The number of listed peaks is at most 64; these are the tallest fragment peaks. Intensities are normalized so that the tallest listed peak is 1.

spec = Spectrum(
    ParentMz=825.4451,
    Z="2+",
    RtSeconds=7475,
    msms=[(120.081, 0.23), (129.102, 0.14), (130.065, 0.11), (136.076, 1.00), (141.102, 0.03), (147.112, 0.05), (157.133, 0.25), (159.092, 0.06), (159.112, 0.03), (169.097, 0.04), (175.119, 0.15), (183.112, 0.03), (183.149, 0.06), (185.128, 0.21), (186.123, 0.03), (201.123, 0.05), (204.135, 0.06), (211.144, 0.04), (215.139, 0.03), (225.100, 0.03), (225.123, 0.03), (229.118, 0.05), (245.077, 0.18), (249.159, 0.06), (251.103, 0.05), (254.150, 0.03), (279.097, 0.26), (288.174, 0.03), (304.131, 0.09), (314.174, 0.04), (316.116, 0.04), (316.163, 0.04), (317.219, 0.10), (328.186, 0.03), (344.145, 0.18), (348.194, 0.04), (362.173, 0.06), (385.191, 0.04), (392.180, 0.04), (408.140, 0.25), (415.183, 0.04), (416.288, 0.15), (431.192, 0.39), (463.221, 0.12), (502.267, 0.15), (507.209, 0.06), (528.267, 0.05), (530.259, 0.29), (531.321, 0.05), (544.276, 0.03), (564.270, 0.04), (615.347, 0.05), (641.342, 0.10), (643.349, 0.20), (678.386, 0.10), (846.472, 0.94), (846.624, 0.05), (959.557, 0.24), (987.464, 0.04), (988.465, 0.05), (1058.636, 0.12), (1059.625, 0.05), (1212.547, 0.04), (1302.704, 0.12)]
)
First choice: ALYDEVLPAFDVLGK (confident)
PTMs: none; Calculated mass: 1648.8712 Da; Precursor error: +2.7 ppm; Share of listed intensity explained: 80%; Bond coverage: 12 of 14; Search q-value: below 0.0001
Ions assigned: 147.112 is y1 +K, 204.135 is y2 +G, 317.219 is y3 +L, 416.288 is y4 +V, 531.321 is y5 +D, 678.386 is y6 +F, 846.472 is y8 +PA, 959.557 is y9 +L, 1058.636 is y10 +V, 1302.704 is y12 +DE, 185.128 is b2 +AL, 348.194 is b3 +Y, 463.221 is b4 +D, 129.102 is y1-H2O, 186.123 is y2-H2O, 643.349 is y12-NH3 2+, 157.133 is a2, 141.102 is int(PA-CO), 169.097 is int(PA), 183.149 is int(LP-CO), 201.123 is int(EV-CO), 211.144 is int(LP), 229.118 is int(EV), 245.077 is int(DE), 251.103 is int(YD-CO), 279.097 is int(YD), 328.186 is int(DVL), 344.145 is int(DEV), 362.173 is int(FDV), 392.180 is int(LYD), 408.140 is int(YDE), 431.192 is int(PAFD), 507.209 is int(YDEV), 530.259 is int(PAFDV), 120.081 is imm(F), 136.076 is imm(Y)

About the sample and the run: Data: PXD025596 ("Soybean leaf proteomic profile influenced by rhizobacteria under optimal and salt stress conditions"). The sample was taken from Glycine max. Experimental condition: material: leaf; setting: growth chamber, vermiculite; time: 28 days after planting. Proteins were cut into peptides with trypsin. The measurements were made on Q Exactive HF.